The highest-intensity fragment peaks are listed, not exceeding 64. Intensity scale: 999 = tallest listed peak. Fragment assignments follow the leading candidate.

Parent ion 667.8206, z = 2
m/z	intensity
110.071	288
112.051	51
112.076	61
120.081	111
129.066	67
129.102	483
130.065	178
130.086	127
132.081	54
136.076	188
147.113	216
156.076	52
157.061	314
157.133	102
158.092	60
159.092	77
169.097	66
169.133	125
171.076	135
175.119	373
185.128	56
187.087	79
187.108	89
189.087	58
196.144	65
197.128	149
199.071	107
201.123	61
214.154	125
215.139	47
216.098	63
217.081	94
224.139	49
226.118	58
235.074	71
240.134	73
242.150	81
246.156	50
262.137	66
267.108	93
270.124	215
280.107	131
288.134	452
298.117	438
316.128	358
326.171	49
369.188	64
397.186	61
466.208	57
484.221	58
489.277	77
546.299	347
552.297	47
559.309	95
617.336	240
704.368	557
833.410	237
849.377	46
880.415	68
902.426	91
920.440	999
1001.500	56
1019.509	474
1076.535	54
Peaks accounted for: 129.066 = int AG, 158.092 = y1-NH3, 159.092 = imm. W, 169.097 = int VS-H2O, 175.119 = y1, 187.108 = int VS, 189.087 = int SE-CO, 199.071 = int SE-H2O, 216.098 = int SAG, 217.081 = int SE, 246.156 = y2, 288.134 = a2, 298.117 = b2-H2O, 316.128 = b2, 397.186 = b3-H2O, 484.221 = b4-H2O, 489.277 = y5, 546.299 = y6, 617.336 = y7, 704.368 = y8, 833.410 = y9, 902.426 = y10-H2O, 920.440 = y10, 1001.500 = y11-H2O, 1019.509 = y11
Hits:
#1 EWVSESAGGSVAR | near certain
Mods: none
Molecular formula: C56H87N17O21
Theoretical neutral mass: 1333.6262 Da
Error: +0.3 ppm
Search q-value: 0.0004

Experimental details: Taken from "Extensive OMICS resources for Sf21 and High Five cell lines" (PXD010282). The study's record names Spodoptera frugiperda and Trichoplusia ni. The sample: strain: Sf21; material: cells; extract: tryptic peptides, high pH reversed-phase prefractionated; method: MaxQuant Andromeda peak list, HCD FTMS. Proteins were subjected to digestion with trypsin. Processing: isotope clusters collapsed and converted to charge 1; other peaks left as measured.